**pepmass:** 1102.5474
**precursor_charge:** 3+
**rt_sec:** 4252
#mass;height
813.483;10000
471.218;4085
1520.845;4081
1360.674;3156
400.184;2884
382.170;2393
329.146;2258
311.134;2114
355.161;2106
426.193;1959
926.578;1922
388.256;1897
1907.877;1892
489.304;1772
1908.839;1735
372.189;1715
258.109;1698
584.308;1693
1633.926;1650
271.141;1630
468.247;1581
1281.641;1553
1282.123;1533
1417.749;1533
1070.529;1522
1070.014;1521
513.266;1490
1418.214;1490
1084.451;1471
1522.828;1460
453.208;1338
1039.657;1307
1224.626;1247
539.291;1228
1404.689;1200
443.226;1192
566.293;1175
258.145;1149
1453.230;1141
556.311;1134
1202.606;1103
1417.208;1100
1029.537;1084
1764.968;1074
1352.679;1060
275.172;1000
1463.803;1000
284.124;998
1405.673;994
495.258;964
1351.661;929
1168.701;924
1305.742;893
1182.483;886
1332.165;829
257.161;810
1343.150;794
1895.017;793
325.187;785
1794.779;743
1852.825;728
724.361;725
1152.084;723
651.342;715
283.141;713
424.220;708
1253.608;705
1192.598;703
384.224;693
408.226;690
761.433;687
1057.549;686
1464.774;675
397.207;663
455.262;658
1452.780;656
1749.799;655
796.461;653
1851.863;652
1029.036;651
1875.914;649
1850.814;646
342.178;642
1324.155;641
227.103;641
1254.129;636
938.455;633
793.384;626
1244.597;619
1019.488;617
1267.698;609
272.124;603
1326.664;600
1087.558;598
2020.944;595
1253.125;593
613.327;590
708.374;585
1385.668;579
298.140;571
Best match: AAEGAAMGTGTTVDYEM[Oxidation]IGGTHELLPNLTLQK
Certainty: medium
Competing matches: AAEGAAM[Oxidation]GTGTTVDYEMIGGTHELLPNLTLQK - very low
Precursor neutral mass: 3304.620 Da
Identified fragments, taking the likeliest candidate: {"257.161": "y2-H2O", "258.109": "int(AEG)", "258.145": "y2-NH3", "272.124": "b3", "275.172": "y2", "311.134": "b4-H2O", "325.187": "int(LPN)", "329.146": "b4", "372.189": "a5", "382.170": "b5-H2O", "388.256": "y3", "400.184": "b5", "443.226": "a6", "453.208": "b6-H2O", "471.218": "b6", "489.304": "y4", "796.461": "y7-NH3", "813.483": "y7", "1039.657": "y9", "1168.701": "y10", "1305.742": "y11", "1324.155": "y24++", "1352.679": "y25++", "1418.214": "y26++", "1520.845": "y14", "1633.926": "y15"}

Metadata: The sample was sourced from Maribacter sp. MAR_2009_72. Conditions of this sample: strain: MAR_2009_72 (DSM 29384); material: cells; medium: HaHa_100V with 0.3 g/L casamino acids; treatment: galactose; dose: 2 g/L; time: harvest at OD600 0.25. Digest: trypsin. Which instrument and fragmentation? Q Exactive HF and HCD.